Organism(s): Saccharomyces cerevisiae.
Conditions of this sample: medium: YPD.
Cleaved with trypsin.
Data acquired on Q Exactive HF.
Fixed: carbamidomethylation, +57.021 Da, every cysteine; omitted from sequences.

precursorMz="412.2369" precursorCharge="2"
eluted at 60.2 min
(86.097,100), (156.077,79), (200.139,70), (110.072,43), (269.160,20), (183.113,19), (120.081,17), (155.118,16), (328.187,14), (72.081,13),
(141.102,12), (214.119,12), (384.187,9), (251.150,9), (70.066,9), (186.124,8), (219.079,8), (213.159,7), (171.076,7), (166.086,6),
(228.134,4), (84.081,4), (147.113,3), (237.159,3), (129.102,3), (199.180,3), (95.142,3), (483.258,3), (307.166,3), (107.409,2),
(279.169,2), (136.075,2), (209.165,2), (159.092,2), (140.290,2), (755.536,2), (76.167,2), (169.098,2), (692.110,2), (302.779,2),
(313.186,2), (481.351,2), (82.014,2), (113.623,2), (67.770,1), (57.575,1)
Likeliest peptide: NILVDLH [very likely, 95%]
PTMs: none
Chemical formula: C37H62N10O11
Theoretical neutral mass: 822.4600 Da
Explained intensity: 69%
Bond coverage: 5 of 6
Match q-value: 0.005
Cleavage: one end was not made by the enzyme
Assigned peaks: 72.081 is Imm-V | 86.097 is Imm-L/I | 110.072 is Imm-H | 156.077 is y1 | 200.139 is a2 | 213.159 is internal-LV | 228.134 is b2 | 251.150 is y2-H2O | 269.160 is y2 | 328.187 is internal-LVD | 384.187 is y3 | 483.258 is y4